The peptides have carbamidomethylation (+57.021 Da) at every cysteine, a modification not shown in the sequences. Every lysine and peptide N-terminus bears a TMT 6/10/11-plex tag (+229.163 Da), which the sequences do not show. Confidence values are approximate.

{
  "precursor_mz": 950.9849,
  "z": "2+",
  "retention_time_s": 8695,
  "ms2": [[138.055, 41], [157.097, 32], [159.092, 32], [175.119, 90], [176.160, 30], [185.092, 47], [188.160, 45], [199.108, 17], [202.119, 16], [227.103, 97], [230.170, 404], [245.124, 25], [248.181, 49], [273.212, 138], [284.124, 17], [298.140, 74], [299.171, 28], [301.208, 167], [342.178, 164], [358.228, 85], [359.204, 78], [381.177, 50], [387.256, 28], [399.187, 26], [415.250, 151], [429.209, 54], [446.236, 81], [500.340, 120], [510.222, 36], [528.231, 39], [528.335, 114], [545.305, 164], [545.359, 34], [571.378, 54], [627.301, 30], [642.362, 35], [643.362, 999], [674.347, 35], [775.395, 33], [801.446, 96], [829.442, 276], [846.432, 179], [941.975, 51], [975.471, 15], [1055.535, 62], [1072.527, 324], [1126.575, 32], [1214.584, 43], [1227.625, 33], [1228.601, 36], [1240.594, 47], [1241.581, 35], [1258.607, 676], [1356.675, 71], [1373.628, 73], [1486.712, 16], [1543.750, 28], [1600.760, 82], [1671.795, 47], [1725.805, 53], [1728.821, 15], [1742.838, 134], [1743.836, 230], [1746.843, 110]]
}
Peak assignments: 157.097 (internal-SP-CO) | 159.092 (imm. W) | 175.119 (y1) | 185.092 (internal-SP) | 199.108 (internal-PE-CO) | 227.103 (internal-PE) | 230.170 (cleaved tag) | 245.124 (y2-NH3) | 273.212 (a1) | 298.140 (internal-PEA) | 301.208 (b1) | 342.178 (y3-NH3) | 358.228 (b2) | 359.204 (y3) | 387.256 (a3) | 399.187 (internal-PEAT) | 415.250 (b3) | 429.209 (y4-NH3) | 446.236 (y4) | 500.340 (a4) | 528.231 (internal-PEATE) | 528.335 (b4) | 545.305 (y5) | 627.301 (internal-PEATEV) | 643.362 (b5) | 674.347 (y6) | 775.395 (y7) | 801.446 (a6) | 829.442 (b6) | 846.432 (y8) | 941.975 (p-H2O 2+) | 975.471 (y9) | 1055.535 (b8) | 1072.527 (y10) | 1126.575 (b9) | 1227.625 (b10) | 1240.594 (y11-H2O) | 1241.581 (y11-NH3) | 1258.607 (y11) | 1356.675 (b11) | 1373.628 (y12) | 1486.712 (y13) | 1543.750 (y14) | 1600.760 (y15)
Likeliest peptide: AGGLDWPEATEVSPSR
Conf.: 0.99
Molecular formula: C80[13C]4H130N21[15N]O28
Calculated monoisotopic mass: 1899.9529 Da
Precursor error: +1.2 ppm
Share of listed intensity explained: 83%
Measured neutral mass: 1899.955 Da
Order not shown by the fragments: P14-S15

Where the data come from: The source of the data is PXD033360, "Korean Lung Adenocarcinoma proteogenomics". Derived from Homo sapiens. Recorded for this sample: material: lung tissue; clinical group: never-smoker lung adenocarcinoma without EGFR or ALK alteration; extract: tryptic peptides, high-pH reversed-phase fraction, global proteome; fraction: 2. The protease here was trypsin. Tandem mass spectra were obtained on Q Exactive by means of HCD fragmentation.